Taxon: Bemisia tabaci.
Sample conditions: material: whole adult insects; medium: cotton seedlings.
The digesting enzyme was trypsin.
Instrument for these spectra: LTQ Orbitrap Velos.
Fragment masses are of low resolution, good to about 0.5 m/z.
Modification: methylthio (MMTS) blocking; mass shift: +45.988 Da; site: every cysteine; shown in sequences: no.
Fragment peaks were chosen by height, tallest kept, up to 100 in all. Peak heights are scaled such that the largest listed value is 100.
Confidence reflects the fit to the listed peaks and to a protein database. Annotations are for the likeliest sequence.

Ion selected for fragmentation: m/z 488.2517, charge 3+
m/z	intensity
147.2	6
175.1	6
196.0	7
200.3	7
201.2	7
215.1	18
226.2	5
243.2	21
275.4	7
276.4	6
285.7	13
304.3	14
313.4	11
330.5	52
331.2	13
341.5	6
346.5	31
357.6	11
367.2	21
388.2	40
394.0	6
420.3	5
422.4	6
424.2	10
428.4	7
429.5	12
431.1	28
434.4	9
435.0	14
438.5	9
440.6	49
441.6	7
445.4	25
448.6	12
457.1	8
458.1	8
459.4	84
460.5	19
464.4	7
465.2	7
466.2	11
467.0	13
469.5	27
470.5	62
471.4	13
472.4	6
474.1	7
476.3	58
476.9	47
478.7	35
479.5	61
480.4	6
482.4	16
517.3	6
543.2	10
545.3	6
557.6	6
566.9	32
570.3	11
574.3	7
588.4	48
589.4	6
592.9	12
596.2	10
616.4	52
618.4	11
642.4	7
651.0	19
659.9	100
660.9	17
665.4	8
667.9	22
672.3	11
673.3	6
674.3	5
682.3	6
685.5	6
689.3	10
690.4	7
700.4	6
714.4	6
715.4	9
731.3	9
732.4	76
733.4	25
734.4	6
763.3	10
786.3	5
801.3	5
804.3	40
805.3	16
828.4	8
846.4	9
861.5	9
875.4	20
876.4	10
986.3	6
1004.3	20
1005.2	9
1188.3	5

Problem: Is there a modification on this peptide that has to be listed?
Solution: No, nothing to report.

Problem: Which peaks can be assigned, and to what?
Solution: 147.2 y1; 275.4 y2; 330.5 y6++; 331.2 b4; 346.5 y3; 388.2 y7++; 438.5 b9++; 440.6 y12+++; 445.4 y8++; 459.4 y4; 460.5 y4 isotope; 469.5 y13+++; 482.4 precursor-H2O+++; 566.9 y10++; 570.3 y5-H2O; 574.3 b6; 588.4 y5; 589.4 y5 isotope; 616.4 y11++; 642.4 y6-NH3; 659.9 y12++; 689.3 b7; 786.3 b8-H2O; 804.3 b8; 805.3 b8 isotope; 875.4 b9; 876.4 b9 isotope; 1004.3 b10 or y9

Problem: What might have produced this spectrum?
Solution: GSSVKDDDAEIAKK (confidence 0.99)

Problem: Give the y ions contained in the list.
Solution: y1, y2, y3, y4, y5, y6, y7, y8, y10, y11, y12 and y13.